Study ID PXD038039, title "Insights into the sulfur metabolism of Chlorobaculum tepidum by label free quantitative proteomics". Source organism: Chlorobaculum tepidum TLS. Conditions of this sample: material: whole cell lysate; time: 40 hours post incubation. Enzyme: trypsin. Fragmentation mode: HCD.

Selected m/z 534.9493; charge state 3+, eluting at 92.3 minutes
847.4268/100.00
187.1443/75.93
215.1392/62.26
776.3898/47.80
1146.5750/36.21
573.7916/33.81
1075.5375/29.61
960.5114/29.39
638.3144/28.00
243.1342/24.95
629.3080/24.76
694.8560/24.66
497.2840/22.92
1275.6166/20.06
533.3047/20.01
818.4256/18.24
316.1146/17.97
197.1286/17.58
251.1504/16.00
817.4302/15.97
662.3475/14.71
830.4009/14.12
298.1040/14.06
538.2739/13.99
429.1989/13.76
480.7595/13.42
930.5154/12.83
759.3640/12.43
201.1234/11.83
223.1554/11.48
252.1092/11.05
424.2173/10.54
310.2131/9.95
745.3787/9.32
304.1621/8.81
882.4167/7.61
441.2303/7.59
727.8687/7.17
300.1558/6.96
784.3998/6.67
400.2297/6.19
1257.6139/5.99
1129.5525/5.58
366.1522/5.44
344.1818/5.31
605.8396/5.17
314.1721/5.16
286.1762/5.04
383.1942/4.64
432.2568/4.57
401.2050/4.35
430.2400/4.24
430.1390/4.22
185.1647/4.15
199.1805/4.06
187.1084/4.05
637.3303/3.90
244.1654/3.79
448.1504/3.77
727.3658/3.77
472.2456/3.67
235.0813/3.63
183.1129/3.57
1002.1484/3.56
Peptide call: LTIEADIANETKER, probability 99%
Calculated mass: 1601.8261 Da
Explained intensity: 77%
Backbone bonds with an ion: 12 of 13
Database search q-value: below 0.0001
From protein: Bacteriochlorophyll a protein (fmoA, Q46393)
Precursor neutral mass: 1601.826 Da
Explained peaks: 847.4268 -> y7+; 187.1443 -> a2+; 215.1392 -> b2+; 776.3898 -> y6+; 1146.5750 -> y10+; 573.7916 -> y10++; 1075.5375 -> y9+; 960.5114 -> y8+; 638.3144 -> y11++; 243.1342 -> internal IE; 629.3080 -> y11-H2O++; 694.8560 -> y12++; 1275.6166 -> y11+; 533.3047 -> y4+; 316.1146 -> internal EAD; 197.1286 -> b2-H2O+; 662.3475 -> y5+; 830.4009 -> y7-NH3+; 298.1040 -> internal EAD-H2O; 538.2739 -> y9++; 429.1989 -> internal IEAD; 480.7595 -> y8++; 759.3640 -> y6-NH3+; 424.2173 -> y7++; 310.2131 -> b3-H2O+; 745.3787 -> y13++; 304.1621 -> y2+; 300.1558 -> internal ADI; 1257.6139 -> y11-H2O+; 1129.5525 -> y10-NH3+; 344.1818 -> internal TIE; 314.1721 -> internal IEA; 432.2568 -> y3+; 472.2456 -> y8-NH3++